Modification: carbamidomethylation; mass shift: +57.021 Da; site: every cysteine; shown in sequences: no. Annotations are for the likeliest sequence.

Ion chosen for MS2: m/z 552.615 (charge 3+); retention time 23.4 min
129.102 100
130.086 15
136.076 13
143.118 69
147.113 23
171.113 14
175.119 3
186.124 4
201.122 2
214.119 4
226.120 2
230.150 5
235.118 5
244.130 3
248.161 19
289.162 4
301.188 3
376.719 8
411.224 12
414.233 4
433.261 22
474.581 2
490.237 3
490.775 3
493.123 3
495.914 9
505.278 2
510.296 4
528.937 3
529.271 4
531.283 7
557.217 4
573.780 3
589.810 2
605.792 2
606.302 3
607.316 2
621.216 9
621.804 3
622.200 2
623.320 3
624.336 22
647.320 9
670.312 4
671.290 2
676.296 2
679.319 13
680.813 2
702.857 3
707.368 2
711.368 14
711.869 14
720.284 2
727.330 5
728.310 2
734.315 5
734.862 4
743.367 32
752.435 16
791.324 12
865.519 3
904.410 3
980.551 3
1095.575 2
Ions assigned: y1-H2O 129.102, a2 143.118, y12²⁺ 743.367, y1 147.113, y7²⁺ 433.261, y5 624.336, y2 248.161, y6 752.435, y1-NH3 130.086, y12-CH4SO²⁺ M+1 711.869, y12-CH4SO²⁺ 711.368, b2 171.113, immonium Y 136.076, y11²⁺ 679.319, b7 791.324, y3 411.224, y11-CH4SO²⁺ 647.320, y12³⁺ 495.914, y6²⁺ 376.719, precursor-CH4SO³⁺ 531.283, y2-H2O 230.150, b7-CH4SO 727.330, y4 510.296, y11-H2O²⁺ 670.312, int(NV-CO) 186.124, int(NV) 214.119, b4 414.233, y13³⁺ M+1 529.271, y8²⁺ 490.775, b8 904.410, b10²⁺ 573.780, y13³⁺ 528.937, int(N(deam)M(ox)DD) 493.123, y7 865.519, int(VKN(deam)M(ox)) 490.237, y10²⁺ 621.804, y8 980.551, int(KN(deam)) 244.130, b6 676.296, y9 1095.575, y5-NH3 607.316, int(KNVY) 505.278, y10-CH4SO²⁺ 589.810
Sequences that fit: {"AVKN(deam)M(ox)DDIKNVYTK": "99%"}
PTMs: deamidation on N4 and oxidation on M5
Chemical formula: C71H118N18O25S
Share of listed intensity explained: 88%
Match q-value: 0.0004

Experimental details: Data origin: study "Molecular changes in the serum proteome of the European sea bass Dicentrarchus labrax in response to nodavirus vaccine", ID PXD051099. Derived from Dicentrarchus labrax. Conditions of this sample: material: blood serum. Protein cleavage by trypsin. The measurements were made on Orbitrap Exploris 480.